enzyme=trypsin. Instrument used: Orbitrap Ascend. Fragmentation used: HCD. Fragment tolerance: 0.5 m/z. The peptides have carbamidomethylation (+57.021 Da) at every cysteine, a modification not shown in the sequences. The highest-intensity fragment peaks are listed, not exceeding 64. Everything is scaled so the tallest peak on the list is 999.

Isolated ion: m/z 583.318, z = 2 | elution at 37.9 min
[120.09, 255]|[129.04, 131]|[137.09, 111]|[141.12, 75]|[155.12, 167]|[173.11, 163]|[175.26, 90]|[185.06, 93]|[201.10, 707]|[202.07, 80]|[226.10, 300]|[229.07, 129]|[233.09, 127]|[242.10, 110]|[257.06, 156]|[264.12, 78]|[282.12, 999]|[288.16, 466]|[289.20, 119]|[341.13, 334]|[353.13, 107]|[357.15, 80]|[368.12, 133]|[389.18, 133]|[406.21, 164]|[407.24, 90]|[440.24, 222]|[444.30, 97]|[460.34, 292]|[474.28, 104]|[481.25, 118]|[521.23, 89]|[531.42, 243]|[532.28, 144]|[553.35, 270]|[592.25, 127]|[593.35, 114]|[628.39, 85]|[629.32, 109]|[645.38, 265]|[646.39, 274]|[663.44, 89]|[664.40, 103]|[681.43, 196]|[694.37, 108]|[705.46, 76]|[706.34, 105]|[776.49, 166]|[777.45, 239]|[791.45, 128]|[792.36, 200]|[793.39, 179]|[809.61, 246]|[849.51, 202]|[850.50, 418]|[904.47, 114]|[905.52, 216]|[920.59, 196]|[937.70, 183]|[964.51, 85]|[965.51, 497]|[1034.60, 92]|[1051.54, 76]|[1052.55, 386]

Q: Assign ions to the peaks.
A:
155.12 y1 +K(+8.01)
226.10 y2 +A
341.13 y3 +D
440.24 y4 +V
553.35 y5 +L
681.43 y6 +Q
229.07 b2 +DL
357.15 b3 +Q
137.09 y1-H2O
663.44 y6-H2O
664.40 y6-NH3
791.45 y7-H2O
201.10 a2

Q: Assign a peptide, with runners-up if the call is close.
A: DLQQQLVDAK(+8.01) [very high, 99%]